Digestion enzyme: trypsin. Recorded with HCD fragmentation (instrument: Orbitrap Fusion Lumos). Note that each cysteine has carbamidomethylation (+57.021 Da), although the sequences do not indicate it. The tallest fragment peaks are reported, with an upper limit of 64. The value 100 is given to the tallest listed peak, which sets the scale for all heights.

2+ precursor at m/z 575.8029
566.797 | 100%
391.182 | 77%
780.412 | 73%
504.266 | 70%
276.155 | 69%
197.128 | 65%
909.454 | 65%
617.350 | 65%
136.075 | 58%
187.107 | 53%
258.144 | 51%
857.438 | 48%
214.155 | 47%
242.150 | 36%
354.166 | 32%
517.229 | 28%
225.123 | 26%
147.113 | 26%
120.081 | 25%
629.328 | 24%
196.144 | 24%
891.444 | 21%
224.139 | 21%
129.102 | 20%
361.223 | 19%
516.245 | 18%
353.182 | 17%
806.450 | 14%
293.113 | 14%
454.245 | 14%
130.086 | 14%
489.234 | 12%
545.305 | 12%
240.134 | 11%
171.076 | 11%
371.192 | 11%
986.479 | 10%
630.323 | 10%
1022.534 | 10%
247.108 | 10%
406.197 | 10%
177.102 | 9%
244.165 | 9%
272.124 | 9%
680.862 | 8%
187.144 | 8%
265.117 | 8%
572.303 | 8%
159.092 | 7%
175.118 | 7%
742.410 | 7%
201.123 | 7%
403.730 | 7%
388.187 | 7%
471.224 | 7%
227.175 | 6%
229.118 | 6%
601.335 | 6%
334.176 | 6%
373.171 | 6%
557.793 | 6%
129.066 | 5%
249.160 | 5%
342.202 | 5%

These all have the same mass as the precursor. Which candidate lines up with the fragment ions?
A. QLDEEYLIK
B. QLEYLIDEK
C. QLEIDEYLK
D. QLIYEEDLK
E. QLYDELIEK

Choice B (QLEYLIDEK). The counts of b and y ions that match are 4 for A, 10 for B, 6 for C, 5 for D and 5 for E.

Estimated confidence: 99%
Ions assigned:
m/z 566.80: parent-H2O++
m/z 391.18: y3
m/z 780.41: y6
m/z 504.27: y4
m/z 276.16: y2
m/z 909.45: y7
m/z 617.35: y5
m/z 136.08: Y immonium
m/z 258.14: y2-H2O
m/z 857.44: b7-H2O
m/z 214.16: a2
m/z 242.15: b2
m/z 354.17: b3-NH3
m/z 517.23: b4-NH3
m/z 225.12: b2-NH3
m/z 147.11: y1
m/z 629.33: b5-H2O
m/z 891.44: y7-H2O
m/z 224.14: b2-H2O
m/z 129.10: y1-H2O
m/z 516.25: b4-H2O
m/z 353.18: b3-H2O
m/z 293.11: internal EY
m/z 130.09: y1-NH3
m/z 371.19: b3
m/z 986.48: b8-H2O
m/z 1022.53: y8
m/z 406.20: internal LEY
m/z 265.12: internal EY-CO
m/z 742.41: b6-H2O
m/z 201.12: internal ID-CO
m/z 388.19: internal LEY-H2O
m/z 227.18: internal LI
m/z 229.12: internal ID
m/z 373.17: y3-H2O
m/z 342.20: internal LID